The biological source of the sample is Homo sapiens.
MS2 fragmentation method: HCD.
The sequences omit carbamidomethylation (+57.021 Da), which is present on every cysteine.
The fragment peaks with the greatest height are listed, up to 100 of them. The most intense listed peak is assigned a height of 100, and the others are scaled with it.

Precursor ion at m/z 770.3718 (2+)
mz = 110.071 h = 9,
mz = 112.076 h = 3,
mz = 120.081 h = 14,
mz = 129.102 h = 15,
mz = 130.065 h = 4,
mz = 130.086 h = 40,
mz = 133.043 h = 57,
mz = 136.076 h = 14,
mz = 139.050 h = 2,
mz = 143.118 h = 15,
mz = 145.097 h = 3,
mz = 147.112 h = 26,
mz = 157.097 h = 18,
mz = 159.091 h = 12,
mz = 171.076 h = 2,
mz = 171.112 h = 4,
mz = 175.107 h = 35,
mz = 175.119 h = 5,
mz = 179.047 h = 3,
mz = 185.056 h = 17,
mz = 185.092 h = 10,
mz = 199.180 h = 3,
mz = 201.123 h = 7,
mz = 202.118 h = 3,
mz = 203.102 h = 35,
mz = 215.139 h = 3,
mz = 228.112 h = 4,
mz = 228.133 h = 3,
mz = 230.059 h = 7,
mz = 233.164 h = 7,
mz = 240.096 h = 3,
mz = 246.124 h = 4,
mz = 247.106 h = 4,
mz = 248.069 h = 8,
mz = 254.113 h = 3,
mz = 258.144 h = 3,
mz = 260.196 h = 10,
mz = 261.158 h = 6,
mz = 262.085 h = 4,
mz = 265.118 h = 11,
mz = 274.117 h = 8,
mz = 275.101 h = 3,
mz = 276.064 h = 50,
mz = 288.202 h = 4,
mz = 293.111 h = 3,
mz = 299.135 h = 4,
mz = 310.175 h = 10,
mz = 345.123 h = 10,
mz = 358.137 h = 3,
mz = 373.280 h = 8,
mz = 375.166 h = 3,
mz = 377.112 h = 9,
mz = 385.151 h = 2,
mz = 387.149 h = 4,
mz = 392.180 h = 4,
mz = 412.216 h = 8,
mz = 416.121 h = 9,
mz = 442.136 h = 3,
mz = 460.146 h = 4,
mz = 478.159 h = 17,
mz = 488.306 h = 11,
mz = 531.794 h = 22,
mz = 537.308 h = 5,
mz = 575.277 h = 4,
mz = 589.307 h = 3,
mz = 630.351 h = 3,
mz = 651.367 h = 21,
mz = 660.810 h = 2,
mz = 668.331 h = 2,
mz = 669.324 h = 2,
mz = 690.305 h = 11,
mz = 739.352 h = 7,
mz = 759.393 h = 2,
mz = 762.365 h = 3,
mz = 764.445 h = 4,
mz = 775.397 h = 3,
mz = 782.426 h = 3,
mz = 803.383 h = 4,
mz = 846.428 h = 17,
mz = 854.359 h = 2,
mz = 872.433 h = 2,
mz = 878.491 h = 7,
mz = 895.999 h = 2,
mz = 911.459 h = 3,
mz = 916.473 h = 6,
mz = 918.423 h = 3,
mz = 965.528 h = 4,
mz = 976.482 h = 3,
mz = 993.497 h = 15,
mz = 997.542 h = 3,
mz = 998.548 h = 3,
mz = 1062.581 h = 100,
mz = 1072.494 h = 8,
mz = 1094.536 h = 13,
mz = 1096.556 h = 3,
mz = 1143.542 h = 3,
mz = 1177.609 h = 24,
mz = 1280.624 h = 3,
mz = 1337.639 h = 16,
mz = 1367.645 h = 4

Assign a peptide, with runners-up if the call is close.
TTCDPSNIYDLIK
Certainty: secure

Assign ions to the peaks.
147.112 → y1+
260.196 → y2+
373.280 → y3+
488.306 → y4+
651.367 → y5+
878.491 → y7+
965.528 → y8+
1062.581 → y9+
531.794 → y9++
1177.609 → y10+
589.307 → y10++
1337.639 → y11+
669.324 → y11++
203.102 → b2+
478.159 → b4+
129.102 → y1-H2O+
130.086 → y1-NH3+
660.810 → y11-NH3++
185.092 → b2-H2O+
345.123 → b3-H2O+
460.146 → b4-H2O+
175.107 → a2+
228.133 → internal NI
248.069 → internal CD-CO
262.085 → internal TC
276.064 → internal CD
299.135 → internal PSN
377.112 → internal TCD
392.180 → internal IYD
412.216 → internal PSNI
575.277 → internal PSNIY
690.305 → internal PSNIYD
133.043 → immonium C(cam)
136.076 → immonium Y

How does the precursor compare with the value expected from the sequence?
Computed m/z 770.3716, giving +0.3 ppm error.

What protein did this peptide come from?
General transcription factor IIH subunit 2-like protein (GTF2H2C, Q6P1K8), residues 175 to 187 (other genes whose proteins hold it: 1).

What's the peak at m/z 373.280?
m/z 373.280 = y3+; the last 3 residues (LIK), charge 1+.